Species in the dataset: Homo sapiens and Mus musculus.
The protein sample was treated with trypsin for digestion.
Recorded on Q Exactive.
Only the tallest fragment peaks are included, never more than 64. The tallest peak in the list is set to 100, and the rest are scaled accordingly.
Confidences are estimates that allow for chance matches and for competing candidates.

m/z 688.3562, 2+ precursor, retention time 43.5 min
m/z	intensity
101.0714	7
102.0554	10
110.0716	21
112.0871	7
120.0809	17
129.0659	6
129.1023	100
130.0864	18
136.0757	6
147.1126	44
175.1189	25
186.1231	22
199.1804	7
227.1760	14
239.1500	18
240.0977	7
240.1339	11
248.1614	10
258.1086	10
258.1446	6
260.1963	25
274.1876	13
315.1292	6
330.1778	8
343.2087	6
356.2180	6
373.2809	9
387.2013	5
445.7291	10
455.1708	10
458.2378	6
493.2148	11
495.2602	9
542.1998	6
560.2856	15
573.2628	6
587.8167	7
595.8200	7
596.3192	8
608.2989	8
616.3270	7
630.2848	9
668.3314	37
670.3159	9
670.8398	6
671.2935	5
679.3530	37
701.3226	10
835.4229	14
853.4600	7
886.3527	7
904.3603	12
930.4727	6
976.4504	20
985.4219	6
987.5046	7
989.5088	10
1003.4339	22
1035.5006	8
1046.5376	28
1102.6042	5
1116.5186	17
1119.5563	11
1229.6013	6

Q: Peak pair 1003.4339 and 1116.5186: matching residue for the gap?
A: The peaks are 113.0847 apart, matching leucine or isoleucine (L/I) with residue mass 113.0841.

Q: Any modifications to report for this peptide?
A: Modifications to report: none.

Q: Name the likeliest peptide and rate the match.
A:
* SGGKGGEDESVILK (firm, 99%)

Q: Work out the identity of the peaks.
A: 102.0554 [immonium E]; 129.1023 [y_1-H2O+]; 130.0864 [y_1-NH3+]; 147.1126 [y_1+]; 260.1963 [y_2+]; 330.1778 [b_4+]; 373.2809 [y_3+]; 387.2013 [b_5+]; 458.2378 [y_8-NH3++]; 493.2148 [b_11-H2O++]; 495.2602 [y_9++]; 573.2628 [b_7+]; 587.8167 [y_11++]; 616.3270 [y_12++]; 679.3530 [precursor-H2O++]; 886.3527 [b_10-H2O+]; 904.3603 [b_10+]; 985.4219 [b_11-H2O+]; 989.5088 [y_9+]; 1003.4339 [b_11+]; 1046.5376 [y_10+]; 1116.5186 [b_12+]; 1229.6013 [b_13+]

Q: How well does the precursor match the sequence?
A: The calculated m/z is 688.3568, so the error is -0.9 ppm.

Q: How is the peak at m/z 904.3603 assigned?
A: The signal at m/z 904.3603 is annotated b_10+: the first 10 residues (SGGKGGEDES), charge 1+.

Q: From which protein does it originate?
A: Rho GTPase-activating protein 26 (ARHGAP26, Q9UNA1, Homo sapiens), residues 307 to 320.